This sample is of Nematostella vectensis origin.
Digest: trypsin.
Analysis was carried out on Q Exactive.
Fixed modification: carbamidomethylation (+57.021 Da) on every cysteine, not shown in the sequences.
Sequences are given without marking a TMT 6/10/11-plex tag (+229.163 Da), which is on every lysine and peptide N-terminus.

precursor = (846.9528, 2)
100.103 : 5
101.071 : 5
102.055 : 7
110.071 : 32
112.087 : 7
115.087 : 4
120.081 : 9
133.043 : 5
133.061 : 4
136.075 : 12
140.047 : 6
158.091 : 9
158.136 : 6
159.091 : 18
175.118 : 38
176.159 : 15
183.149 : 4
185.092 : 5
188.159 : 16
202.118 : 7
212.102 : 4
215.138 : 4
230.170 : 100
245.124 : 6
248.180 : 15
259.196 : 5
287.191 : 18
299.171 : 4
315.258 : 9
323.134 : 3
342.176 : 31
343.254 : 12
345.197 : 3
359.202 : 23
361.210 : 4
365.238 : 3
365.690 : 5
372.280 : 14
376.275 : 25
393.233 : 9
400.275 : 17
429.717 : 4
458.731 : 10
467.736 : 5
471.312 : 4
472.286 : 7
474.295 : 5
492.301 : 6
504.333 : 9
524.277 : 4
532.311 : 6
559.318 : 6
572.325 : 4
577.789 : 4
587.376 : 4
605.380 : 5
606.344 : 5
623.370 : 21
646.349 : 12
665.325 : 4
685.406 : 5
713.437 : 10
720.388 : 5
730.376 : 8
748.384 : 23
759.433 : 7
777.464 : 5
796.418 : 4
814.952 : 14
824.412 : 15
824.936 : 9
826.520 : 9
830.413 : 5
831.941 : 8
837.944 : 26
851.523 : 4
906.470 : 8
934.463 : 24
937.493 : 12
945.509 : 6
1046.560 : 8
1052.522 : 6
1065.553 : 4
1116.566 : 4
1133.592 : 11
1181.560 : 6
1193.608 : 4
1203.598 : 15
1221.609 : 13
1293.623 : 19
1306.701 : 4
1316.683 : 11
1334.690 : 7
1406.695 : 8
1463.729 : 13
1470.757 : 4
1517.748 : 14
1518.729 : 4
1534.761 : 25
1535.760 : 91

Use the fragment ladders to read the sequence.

At charge 2+, a precursor m/z of 846.9528 gives a neutral mass of 1691.891 Da.

y series (read from the C-terminus; start 19.018, water plus a proton):
y1 175.118: +156.100 = R
y3 359.202: +184.084 = possibly P + S (order not shown)
y4 472.286: +113.084 = L/I
y5 559.318: +87.032 = S
y6 646.349: +87.031 = S
y7 759.433: +113.084 = L/I
y8 945.509: +186.076 = W
y9 1046.560: +101.051 = T
y10 1133.592: +87.032 = S
y11 1293.623: +160.031 = C(+57.02)
y12 1406.695: +113.072 = L/I
The gap from the last y ion to the whole peptide (MH+) is 286.20, which corresponds to G with the terminal +229.16

b series | from N-terminus | start H+ (1.007):
b1 287.191: +286.184 = G with the terminal +229.16
b2 400.275: +113.084 = L/I
b? 748.384: +348.109 = residues not identified by this step
b? 934.463: +186.079 = W
b? 1221.609: +287.146 = possibly M + R, or T + W (order not shown)
b? 1334.690: +113.081 = L/I
MH+ - H2O - last b ion: 340.20 = residues not identified by this step

Partial sequence: GLCSTWLSSL{184.084}R. Each L may be isoleucine.

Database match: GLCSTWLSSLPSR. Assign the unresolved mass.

The gap of 184.084 is PS, calculated 184.085.
Calculated mass 1691.887 Da; observed 1691.891 Da.

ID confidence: 99%
Peak annotations: imm R-17 = 112.087; imm C(cam) = 133.043; y1-17 = 158.091; imm W = 159.091; y1 = 175.118; whole tag = 230.170; y2-17 = 245.124; a1 = 259.196; b1 = 287.191; y3-17 = 342.176; y3 = 359.202; a2 = 372.280; b2 = 400.275; y4 = 472.286; a3 = 532.311; y5 = 559.318; y6 = 646.349; a5 = 720.388; b5-18 = 730.376; b5 = 748.384; y7 = 759.433; precursor-18^2+ = 837.944; a6 = 906.470; b6 = 934.463; y8 = 945.509; y9 = 1046.560; b8-18 = 1116.566; y10 = 1133.592; a9 = 1193.608; b9-18 = 1203.598; b9 = 1221.609; y11 = 1293.623; a10 = 1306.701; b10-18 = 1316.683; b10 = 1334.690; y12 = 1406.695